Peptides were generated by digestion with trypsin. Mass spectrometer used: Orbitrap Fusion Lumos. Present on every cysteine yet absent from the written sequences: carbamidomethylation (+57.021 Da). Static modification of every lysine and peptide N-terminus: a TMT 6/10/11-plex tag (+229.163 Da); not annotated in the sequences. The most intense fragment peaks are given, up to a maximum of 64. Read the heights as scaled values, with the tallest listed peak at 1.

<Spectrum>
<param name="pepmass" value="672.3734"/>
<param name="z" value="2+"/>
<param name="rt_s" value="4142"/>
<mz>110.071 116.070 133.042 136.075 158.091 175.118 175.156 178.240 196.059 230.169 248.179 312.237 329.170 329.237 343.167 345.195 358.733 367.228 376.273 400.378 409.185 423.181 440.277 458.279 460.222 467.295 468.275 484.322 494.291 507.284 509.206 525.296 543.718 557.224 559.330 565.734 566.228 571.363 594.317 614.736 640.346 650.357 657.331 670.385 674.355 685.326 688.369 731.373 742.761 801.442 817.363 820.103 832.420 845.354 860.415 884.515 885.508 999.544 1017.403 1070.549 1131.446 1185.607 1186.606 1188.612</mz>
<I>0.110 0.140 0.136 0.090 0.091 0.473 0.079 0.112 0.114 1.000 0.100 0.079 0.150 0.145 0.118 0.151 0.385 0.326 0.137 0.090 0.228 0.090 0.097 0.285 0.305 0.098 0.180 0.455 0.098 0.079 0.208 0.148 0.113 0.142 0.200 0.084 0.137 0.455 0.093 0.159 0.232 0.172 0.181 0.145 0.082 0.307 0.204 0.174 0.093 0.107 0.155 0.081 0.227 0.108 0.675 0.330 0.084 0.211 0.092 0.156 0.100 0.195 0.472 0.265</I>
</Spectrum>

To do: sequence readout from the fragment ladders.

Precursor neutral mass is 1342.732 Da (m/z 672.3734, charge state 2+).

The y ions, taken from the C-terminus, build up from water plus a proton (19.018):
y1 175.118: +156.100 = R
y? 484.322: +309.204 = residues not identified by this step
y? 670.385: +186.063 = a gap, perhaps W, or A + D, or E + G
y? 884.515: +214.130 = a gap, perhaps L/I + T
y? 999.544: +115.029 = D
MH+ - last y ion: 344.20 = D with the terminal +229.16

The b ladder begins at 1.007 (a proton) and is read from the N-terminus:
b1 345.195: +344.188 = D with the terminal +229.16
b2 460.222: +115.027 = D
b4 674.355: +214.133 = a gap, perhaps L/I + T
b5 731.373: +57.018 = G
b6 860.415: +129.042 = E
b8 1070.549: +210.134 = a gap, perhaps L/I + P
From the last b ion to the whole peptide (MH+, less water): 255.18 = a gap, perhaps R + V

b 1070.549 plus y 175.118 differs from the neutral mass plus two protons by 99.08 = V

The steps fix DD<gap 214.133>GE<gap 210.134>VR, where a mass stands for residues that they leave open.

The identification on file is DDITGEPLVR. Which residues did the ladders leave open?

214.133 = IT (calculated 214.132)
210.134 = PL (calculated 210.137)
Peptide mass: 1342.730 Da (calculated).

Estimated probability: 99%
Ions assigned: 158.091 = y1-NH3, 175.118 = y1, 230.169 = tag ion, 345.195 = b1, 460.222 = b2, 467.295 = y4-NH3, 484.322 = y4, 670.385 = y6, 674.355 = b4, 731.373 = b5, 832.420 = a6, 860.415 = b6, 884.515 = y8, 999.544 = y9, 1070.549 = b8